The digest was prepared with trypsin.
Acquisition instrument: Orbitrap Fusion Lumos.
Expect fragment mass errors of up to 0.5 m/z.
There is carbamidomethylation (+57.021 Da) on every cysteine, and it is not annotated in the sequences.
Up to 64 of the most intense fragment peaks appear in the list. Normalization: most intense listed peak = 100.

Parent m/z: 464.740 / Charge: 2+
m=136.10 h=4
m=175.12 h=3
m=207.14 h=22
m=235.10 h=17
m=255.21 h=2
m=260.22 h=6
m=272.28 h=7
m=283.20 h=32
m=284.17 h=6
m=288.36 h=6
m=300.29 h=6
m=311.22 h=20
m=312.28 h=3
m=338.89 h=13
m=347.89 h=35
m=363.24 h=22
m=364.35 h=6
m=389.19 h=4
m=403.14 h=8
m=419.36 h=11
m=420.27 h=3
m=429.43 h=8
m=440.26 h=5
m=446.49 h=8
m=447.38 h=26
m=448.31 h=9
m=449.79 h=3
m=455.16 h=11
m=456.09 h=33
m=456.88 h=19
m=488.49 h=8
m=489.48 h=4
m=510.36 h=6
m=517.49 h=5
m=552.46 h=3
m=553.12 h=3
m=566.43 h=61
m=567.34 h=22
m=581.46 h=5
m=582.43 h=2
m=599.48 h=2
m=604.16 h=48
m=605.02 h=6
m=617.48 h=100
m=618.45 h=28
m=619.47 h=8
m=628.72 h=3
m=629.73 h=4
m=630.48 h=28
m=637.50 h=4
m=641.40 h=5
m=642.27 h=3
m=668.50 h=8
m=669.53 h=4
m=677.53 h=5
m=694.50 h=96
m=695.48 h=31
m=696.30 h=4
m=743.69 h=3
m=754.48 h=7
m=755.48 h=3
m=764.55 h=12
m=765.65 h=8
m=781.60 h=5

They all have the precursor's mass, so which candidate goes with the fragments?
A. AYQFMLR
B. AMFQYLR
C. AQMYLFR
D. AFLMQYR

Candidate A, AYQFMLR.

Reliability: 99%
Ion assignments:
y1 175.12
y2 288.36
y3 419.36
y4 566.43
y5 694.50
y5^2+ 347.89
b2 235.10
b3 363.24
b4 510.36
b5 641.40
b6 754.48
y5-NH3 677.53
a2 207.14
prec-H2O^2+ 456.09
imm. Y 136.10
b3 isotope 364.35
y3 isotope 420.27
y4 isotope 567.34
y5 isotope 695.48
b6 isotope 755.48